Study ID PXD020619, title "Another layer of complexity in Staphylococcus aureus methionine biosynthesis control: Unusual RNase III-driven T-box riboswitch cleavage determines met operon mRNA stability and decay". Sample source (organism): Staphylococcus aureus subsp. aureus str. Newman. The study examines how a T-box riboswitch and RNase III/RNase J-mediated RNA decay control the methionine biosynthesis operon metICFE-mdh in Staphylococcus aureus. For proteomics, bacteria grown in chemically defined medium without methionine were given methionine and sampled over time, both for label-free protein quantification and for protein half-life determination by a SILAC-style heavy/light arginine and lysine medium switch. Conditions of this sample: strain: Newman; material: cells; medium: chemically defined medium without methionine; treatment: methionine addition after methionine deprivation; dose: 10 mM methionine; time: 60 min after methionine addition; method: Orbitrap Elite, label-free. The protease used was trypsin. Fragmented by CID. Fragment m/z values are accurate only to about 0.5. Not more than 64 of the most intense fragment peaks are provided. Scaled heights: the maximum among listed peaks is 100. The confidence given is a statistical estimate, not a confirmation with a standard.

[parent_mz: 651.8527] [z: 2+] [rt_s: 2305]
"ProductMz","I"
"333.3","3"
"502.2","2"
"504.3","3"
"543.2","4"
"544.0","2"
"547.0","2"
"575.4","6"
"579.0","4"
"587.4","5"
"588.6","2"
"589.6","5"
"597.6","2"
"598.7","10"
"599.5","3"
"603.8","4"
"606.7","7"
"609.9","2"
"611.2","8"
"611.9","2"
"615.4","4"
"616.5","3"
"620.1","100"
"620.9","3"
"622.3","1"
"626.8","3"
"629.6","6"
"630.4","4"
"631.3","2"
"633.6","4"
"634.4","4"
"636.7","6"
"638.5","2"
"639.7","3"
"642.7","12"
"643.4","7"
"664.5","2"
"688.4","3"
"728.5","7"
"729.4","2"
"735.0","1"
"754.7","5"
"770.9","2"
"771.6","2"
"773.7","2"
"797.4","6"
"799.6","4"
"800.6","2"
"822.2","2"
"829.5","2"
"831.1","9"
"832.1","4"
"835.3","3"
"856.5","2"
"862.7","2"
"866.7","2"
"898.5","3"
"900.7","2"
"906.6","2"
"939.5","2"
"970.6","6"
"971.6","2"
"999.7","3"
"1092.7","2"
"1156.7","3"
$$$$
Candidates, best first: {"M(ox)RTPIIAGNWK": "99%"}
Mods: oxidation on M1; Molecular formula: C58H95N17O15S; Precursor mass error: -0.4 ppm; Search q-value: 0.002; From protein: Triosephosphate isomerase (tpiA, A6QF83); Position in protein: 1-11; Observed mass: 1301.691 Da; Order taken from the database: M1-R2, P4-I5
Fragment annotation:
333.3 y2
504.3 y4
575.4 y5
587.4 a5
615.4 b5
642.7 parent-H2O²⁺
688.4 y6
728.5 b6
729.4 b6+i
799.6 b7
800.6 b7+i
856.5 b8
898.5 y8
970.6 b9
971.6 b9+i
999.7 y9
1156.7 b10